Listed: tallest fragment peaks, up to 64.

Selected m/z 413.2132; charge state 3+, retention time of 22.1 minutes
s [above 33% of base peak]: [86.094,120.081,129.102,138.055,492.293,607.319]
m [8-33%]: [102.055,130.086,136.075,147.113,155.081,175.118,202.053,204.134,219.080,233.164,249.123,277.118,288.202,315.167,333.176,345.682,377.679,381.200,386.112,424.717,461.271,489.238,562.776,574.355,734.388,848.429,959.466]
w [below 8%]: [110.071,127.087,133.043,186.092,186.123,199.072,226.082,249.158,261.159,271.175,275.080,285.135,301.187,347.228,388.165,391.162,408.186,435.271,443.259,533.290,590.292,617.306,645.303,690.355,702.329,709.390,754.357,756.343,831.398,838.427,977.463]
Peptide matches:
1. LFENC[Carbamidomethyl]LKEGK (high)
Modifications: carbamidomethylation on C5
Calculated mass: 1236.6173 Da
Precursor error: +0.4 ppm
Matched intensity: 49%
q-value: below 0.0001
From protein: 26S proteasome regulatory subunit RPN2 (SMACR_08623, A0A8S8ZDR2)
Location: 205-214
Species: Sordaria macrospora
Observed mass: 1236.618 Da
Peak assignments:
immonium E 102.055
immonium F 120.081
y1-H2O 129.102
y1-NH3 130.086
immonium C(cam) 133.043
y1 147.113
y2-H2O 186.123
y2 204.134
a2 233.164
internal FE-CO 249.123
b2 261.159
internal NC[Carbamidomethyl] 275.080
internal FE 277.118
y3-H2O 315.167
y3 333.176
internal NC[Carbamidomethyl]L 388.165
internal FEN 391.162
y7²⁺ 424.717
y4-H2O 443.259
y4 461.271
y8²⁺ 489.238
y9²⁺ 562.776
y5 574.355
y6 734.388
y7-NH3 831.398
y7 848.429
y8-H2O 959.466
y8 977.463

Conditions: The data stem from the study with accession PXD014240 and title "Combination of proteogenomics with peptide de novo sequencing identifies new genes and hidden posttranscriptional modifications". The sample is from Sordaria macrospora. Digestion protease: trypsin.